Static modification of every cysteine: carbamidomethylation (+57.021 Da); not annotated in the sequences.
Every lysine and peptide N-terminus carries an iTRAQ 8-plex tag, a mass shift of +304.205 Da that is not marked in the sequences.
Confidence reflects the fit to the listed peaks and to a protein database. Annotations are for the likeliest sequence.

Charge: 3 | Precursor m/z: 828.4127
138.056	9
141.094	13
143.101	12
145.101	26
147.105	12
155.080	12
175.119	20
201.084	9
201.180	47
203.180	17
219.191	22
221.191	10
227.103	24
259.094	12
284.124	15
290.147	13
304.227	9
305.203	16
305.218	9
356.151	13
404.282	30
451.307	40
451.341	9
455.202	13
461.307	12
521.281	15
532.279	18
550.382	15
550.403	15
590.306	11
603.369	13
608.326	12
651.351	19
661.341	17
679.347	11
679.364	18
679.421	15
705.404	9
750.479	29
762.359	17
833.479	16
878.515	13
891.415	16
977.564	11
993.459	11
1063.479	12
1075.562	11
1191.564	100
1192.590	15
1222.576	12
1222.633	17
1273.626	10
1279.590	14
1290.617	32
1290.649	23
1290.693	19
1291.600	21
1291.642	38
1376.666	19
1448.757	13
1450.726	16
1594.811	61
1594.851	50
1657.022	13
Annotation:
550.382 y2 +VK
679.421 y3 +E
750.479 y4 +A
521.281 b2 +SE
608.326 b3 +S
679.364 b4 +A
1222.576 b9
1279.590 b10 +G
1376.666 b11 +P
590.306 b3-H2O
661.341 b4-H2O
Suggested sequence: SESAPSETEGPEEVAEVK
Estimated confidence: good
Elemental formula: C91[13C]14H171N25[15N]2O41; Monoisotopic mass: 2482.2536 Da; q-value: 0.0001; Organism: Arachis hypogaea; Precursor neutral mass: 2482.216 Da

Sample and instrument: The sample under study is from Arachis hypogaea. The sample: run type: fraction series; material: shell; extract: high-pH reversed-phase peptide fraction; itraq channels: mixed treatment conditions. The digesting enzyme was trypsin. The instrument used was TripleTOF 5600.